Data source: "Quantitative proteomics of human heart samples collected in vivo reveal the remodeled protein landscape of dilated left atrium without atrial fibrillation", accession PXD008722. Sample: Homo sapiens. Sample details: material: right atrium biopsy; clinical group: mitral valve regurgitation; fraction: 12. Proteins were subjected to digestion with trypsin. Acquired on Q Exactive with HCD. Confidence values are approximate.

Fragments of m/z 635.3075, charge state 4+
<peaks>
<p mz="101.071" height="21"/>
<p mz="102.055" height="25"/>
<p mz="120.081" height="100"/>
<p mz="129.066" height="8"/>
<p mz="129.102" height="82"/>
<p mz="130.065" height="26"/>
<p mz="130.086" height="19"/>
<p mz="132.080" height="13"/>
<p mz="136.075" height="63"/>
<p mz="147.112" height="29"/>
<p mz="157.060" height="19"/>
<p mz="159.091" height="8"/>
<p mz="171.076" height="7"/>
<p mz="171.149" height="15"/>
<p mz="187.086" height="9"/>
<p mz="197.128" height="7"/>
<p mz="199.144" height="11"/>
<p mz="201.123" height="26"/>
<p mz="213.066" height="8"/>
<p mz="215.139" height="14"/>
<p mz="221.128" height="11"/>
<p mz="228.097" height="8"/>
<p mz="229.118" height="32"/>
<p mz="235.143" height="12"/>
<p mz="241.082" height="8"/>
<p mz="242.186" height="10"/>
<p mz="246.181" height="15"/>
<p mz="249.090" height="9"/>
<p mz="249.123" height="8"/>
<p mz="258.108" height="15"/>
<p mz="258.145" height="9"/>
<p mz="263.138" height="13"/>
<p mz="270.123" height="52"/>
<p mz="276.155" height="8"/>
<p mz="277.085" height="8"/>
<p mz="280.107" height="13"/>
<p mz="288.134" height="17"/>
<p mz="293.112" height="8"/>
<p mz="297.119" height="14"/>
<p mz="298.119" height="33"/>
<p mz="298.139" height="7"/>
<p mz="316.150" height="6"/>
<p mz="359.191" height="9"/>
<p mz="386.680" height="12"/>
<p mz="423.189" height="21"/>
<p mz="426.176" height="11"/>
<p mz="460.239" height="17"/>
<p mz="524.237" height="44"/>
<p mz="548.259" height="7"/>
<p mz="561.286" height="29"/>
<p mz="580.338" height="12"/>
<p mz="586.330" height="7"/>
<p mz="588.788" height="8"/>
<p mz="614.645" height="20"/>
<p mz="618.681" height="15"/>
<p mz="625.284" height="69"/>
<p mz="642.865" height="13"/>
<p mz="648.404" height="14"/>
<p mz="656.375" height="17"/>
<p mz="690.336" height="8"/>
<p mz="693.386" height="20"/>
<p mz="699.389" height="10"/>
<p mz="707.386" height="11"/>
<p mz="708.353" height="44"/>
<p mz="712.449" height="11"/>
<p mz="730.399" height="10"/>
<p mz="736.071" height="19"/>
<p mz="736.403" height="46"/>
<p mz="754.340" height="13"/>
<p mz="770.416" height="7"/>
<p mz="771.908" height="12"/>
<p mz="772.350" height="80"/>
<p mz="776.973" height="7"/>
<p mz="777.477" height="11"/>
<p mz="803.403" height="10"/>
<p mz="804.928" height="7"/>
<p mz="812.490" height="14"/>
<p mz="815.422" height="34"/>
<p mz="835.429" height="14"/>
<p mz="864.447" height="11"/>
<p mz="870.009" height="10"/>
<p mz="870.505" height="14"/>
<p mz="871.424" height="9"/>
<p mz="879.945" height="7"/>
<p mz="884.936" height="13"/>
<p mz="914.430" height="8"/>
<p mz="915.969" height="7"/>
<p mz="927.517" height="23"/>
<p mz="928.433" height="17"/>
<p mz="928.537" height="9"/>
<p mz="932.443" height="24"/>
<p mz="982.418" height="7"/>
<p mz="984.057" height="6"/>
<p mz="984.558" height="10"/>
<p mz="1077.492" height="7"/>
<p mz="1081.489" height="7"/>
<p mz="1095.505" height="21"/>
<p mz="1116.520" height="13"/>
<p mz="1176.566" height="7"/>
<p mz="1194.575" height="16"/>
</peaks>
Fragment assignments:
* 147.112 = y1 +K
* 276.155 = y2 +E
* 423.189 = y3 +M[Oxidation]
* 524.237 = y4 +T
* 625.284 = y5 +T
* 772.350 = y6 +F
* 386.680 = y6(2+)
* 871.424 = y7 +V
* 928.433 = y8 +G
* 1116.520 = y10 +ST
* 242.186 = b2 +IK
* 803.403 = b8
* 932.443 = b9 +E
* 1095.505 = b10 +Y
* 548.259 = b10(2+)
* 1194.575 = b11 +V
* 129.102 = y1-H2O
* 130.086 = y1-NH3
* 258.145 = y2-H2O
* 359.191 = y3-CH4SO
* 460.239 = y4-CH4SO
* 561.286 = y5-CH4SO
* 708.353 = y6-CH4SO
* 754.340 = y6-H2O
* 864.447 = y8-CH4SO
* 914.430 = b9-H2O
* 1077.492 = b10-H2O
* 1176.566 = b11-H2O
* 588.788 = b11-H2O(2+)
* 258.108 = int(GAE)
* 298.139 = int(VES-H2O)
* 316.150 = int(VES)
* 102.055 = immonium E
* 120.081 = immonium F
* 136.075 = immonium Y
* 159.091 = immonium W
Candidate: IKW[Trp->Kynurenin]GDAGAEYVVESTGVFTTM[Oxidation]EK (favoured)
Neutral mass: 2537.201 Da